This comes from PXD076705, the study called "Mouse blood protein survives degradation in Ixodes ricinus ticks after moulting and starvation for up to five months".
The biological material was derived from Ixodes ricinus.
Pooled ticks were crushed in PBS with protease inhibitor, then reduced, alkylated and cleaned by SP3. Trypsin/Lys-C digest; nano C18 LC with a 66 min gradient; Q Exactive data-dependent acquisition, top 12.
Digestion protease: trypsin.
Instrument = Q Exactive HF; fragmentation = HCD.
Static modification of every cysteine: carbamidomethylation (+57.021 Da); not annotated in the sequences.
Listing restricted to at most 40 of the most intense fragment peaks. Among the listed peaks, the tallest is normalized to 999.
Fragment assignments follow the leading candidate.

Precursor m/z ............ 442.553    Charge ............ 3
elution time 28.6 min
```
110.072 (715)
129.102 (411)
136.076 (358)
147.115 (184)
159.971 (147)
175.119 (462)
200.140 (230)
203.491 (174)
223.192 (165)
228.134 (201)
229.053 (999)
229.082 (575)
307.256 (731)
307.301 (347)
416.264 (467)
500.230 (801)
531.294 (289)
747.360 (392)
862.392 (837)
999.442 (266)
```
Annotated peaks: y1+ +R at 175.119 | y3+ +LQ at 416.264 | y4+ +D at 531.294 | y6+ +ES at 747.360 | y7+ +D at 862.392 | y8+ +H at 999.442 | y8++ at 500.230 | internal NL-CO at 200.140 | internal NL at 228.134 | immonium H at 110.072
Sequence: VNLHDESDLQR
How sure: confident, 99%
Alternative assignments: none in contention
Calculated monoisotopic mass: 1324.6371 Da
Cleavages seen: 6 of 10
Source protein: Putative cuticular protein (A0A0K8RP08)
Protein positions: 148-158
Order taken from the database: V1-L3, E6-S7, L9-Q10